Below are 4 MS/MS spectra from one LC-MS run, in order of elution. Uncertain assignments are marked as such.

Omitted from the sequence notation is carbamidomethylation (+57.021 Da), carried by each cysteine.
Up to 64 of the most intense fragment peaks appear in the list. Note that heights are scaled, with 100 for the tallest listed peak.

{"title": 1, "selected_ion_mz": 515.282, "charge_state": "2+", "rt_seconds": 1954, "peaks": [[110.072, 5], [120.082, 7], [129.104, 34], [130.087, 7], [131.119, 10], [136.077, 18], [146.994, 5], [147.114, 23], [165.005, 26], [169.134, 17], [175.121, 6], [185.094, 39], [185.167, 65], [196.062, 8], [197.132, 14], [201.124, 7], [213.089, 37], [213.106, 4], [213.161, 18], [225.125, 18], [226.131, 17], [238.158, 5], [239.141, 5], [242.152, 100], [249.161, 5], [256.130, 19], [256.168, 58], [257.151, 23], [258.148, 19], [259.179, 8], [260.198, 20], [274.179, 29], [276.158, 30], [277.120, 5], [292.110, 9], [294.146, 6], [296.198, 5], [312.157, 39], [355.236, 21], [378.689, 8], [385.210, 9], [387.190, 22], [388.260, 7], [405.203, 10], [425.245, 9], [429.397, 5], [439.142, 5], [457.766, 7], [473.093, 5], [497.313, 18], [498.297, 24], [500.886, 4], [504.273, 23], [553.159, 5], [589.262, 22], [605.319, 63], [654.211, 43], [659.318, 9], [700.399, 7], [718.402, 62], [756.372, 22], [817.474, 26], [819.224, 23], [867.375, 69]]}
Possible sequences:
  DPVLTVEEK (99%)
Bonds covered: 8 of 8
Species: Homo sapiens
Observed mass: 1028.549 Da
Ion assignments:
m/z 147.114: y1
m/z 276.158: y2
m/z 405.203: y3
m/z 504.273: y4
m/z 605.319: y5
m/z 718.402: y6
m/z 817.474: y7
m/z 457.766: y8(2+)
m/z 213.089: b2
m/z 312.157: b3
m/z 425.245: b4
m/z 129.104: y1-H2O
m/z 130.087: y1-NH3
m/z 258.148: y2-H2O
m/z 387.190: y3-H2O
m/z 700.399: y6-H2O
m/z 294.146: b3-H2O
m/z 185.094: a2

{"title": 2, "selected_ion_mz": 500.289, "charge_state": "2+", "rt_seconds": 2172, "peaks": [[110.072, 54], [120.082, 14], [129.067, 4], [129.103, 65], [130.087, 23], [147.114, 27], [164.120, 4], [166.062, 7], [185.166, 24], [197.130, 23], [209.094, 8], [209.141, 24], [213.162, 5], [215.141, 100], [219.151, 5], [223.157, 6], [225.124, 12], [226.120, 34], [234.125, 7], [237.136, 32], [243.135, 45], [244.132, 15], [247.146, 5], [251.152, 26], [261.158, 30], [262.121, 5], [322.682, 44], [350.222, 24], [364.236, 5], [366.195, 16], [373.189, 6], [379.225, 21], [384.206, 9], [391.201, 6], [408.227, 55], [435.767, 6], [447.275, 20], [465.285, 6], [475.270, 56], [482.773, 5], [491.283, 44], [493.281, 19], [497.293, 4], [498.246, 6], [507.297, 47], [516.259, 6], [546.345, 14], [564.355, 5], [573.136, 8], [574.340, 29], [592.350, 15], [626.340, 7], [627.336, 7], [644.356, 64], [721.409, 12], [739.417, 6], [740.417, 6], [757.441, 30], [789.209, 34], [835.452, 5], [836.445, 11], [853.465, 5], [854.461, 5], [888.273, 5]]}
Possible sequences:
  ELIHVFNK (99%)
Bonds covered: 7 of 7
Species: Homo sapiens
Observed mass: 998.563 Da
Ion assignments:
m/z 147.114: y1
m/z 261.158: y2
m/z 408.227: y3
m/z 507.297: y4
m/z 644.356: y5
m/z 322.682: y5(2+)
m/z 757.441: y6
m/z 379.225: y6(2+)
m/z 435.767: y7(2+)
m/z 243.135: b2
m/z 493.281: b4
m/z 247.146: b4(2+)
m/z 592.350: b5
m/z 739.417: b6
m/z 853.465: b7
m/z 129.103: y1-H2O
m/z 130.087: y1-NH3
m/z 244.132: y2-NH3
m/z 391.201: y3-NH3
m/z 627.336: y5-NH3
m/z 740.417: y6-NH3
m/z 225.124: b2-H2O
m/z 475.270: b4-H2O
m/z 574.340: b5-H2O
m/z 721.409: b6-H2O
m/z 835.452: b7-H2O
m/z 215.141: a2
m/z 465.285: a4
m/z 564.355: a5
m/z 491.283: precursor-H2O(2+)
m/z 209.141: HV-CO internal
m/z 223.157: IH-CO internal
m/z 234.125: FN-CO internal
m/z 237.136: HV internal
m/z 251.152: IH internal
m/z 262.121: FN internal
m/z 350.222: IHV internal
m/z 364.236: LIH internal
m/z 384.206: HVF internal
m/z 497.293: IHVF internal
m/z 110.072: imm H
m/z 120.082: imm F
m/z 854.461: b7 iso1

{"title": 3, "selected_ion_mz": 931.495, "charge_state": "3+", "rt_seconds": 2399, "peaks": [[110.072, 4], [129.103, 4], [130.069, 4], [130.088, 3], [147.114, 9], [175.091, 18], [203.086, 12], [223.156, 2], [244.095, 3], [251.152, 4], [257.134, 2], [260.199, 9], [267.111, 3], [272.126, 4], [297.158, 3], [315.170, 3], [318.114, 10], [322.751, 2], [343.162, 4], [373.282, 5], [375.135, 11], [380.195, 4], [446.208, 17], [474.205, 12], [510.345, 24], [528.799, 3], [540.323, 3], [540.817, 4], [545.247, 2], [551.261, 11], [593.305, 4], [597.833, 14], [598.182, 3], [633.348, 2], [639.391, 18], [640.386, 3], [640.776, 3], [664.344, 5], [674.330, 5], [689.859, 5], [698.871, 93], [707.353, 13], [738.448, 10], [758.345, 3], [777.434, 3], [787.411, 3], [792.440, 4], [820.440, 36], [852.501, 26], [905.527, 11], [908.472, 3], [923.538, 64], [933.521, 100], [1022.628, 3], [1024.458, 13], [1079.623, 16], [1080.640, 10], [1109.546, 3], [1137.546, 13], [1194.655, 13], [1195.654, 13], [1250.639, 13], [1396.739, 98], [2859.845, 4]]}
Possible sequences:
  N[+0.9840]IILLGDSQGDLRMADGVANVEHILK (65%)
  NIILLGDSQGDLR[+0.9840]MADGVANVEHILK (15%)
  NIILLGDSQ[+0.9840]GDLRMADGVANVEHILK (5%)
Species: Homo sapiens
Observed mass: 2791.463 Da
Ion assignments under the best match:
m/z 147.114: y1
m/z 260.199: y2
m/z 373.282: y3
m/z 510.345: y4
m/z 639.391: y5
m/z 738.448: y6
m/z 852.501: y7
m/z 923.538: y8
m/z 1079.623: y10
m/z 540.323: y10(2+)
m/z 1194.655: y11
m/z 597.833: y11(2+)
m/z 633.348: y12(2+)
m/z 1396.739: b13
m/z 698.871: b13(2+)
m/z 129.103: y1-H2O
m/z 130.088: y1-NH3
m/z 905.527: y8-H2O
m/z 1109.546: b11-H2O
m/z 689.859: b13-H2O(2+)
m/z 175.091: MA-CO internal
m/z 203.086: MA internal
m/z 223.156: HI-CO internal
m/z 244.095: ADG internal
m/z 251.152: HI internal
m/z 267.111: EH internal
m/z 272.126: DGV internal
m/z 318.114: MAD internal
m/z 343.162: NVE internal
m/z 375.135: MADG internal
m/z 380.195: EHI internal
m/z 110.072: imm H
m/z 1195.654: y11 iso1

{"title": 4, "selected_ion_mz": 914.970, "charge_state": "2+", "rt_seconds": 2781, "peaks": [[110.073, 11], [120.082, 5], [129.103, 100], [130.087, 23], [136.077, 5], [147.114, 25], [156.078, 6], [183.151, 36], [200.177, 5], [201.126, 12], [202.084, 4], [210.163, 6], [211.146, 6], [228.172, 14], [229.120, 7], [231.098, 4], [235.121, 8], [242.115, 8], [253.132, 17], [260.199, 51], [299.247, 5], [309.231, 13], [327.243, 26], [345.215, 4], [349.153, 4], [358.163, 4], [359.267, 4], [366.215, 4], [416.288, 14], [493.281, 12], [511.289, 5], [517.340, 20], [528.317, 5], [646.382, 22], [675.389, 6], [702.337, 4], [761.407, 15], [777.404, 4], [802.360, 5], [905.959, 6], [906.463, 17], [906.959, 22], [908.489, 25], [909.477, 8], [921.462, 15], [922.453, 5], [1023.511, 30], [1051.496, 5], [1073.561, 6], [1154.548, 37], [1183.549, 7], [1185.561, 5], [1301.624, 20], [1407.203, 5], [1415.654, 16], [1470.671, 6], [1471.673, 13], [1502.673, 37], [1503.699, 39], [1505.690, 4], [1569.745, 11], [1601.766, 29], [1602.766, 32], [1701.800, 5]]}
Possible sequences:
  KVVSNFMDFDETGVLK (99%)
Bonds covered: 14 of 15
Species: Homo sapiens
Observed mass: 1827.925 Da
Ion assignments:
m/z 147.114: y1
m/z 260.199: y2
m/z 359.267: y3
m/z 416.288: y4
m/z 517.340: y5
m/z 646.382: y6
m/z 761.407: y7
m/z 908.489: y8
m/z 1023.511: y9
m/z 1154.548: y10
m/z 1301.624: y11
m/z 1415.654: y12
m/z 1502.673: y13
m/z 1601.766: y14
m/z 228.172: b2
m/z 327.243: b3
m/z 528.317: b5
m/z 675.389: b6
m/z 921.462: b8
m/z 1183.549: b10
m/z 1470.671: b13
m/z 1569.745: b14
m/z 129.103: y1-H2O
m/z 130.087: y1-NH3
m/z 210.163: b2-H2O
m/z 211.146: b2-NH3
m/z 309.231: b3-H2O
m/z 511.289: b5-NH3
m/z 1051.496: b9-NH3
m/z 200.177: a2
m/z 299.247: a3
m/z 905.959: precursor-H2O(2+)
m/z 906.463: precursor-NH3(2+)
m/z 202.084: SN internal
m/z 231.098: ET internal
m/z 349.153: SNF internal
m/z 120.082: imm F
m/z 906.959: precursor-NH3(2+) iso1
m/z 1602.766: y14 iso1

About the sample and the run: Sample origin: Homo sapiens. Fragmentation was carried out by HCD.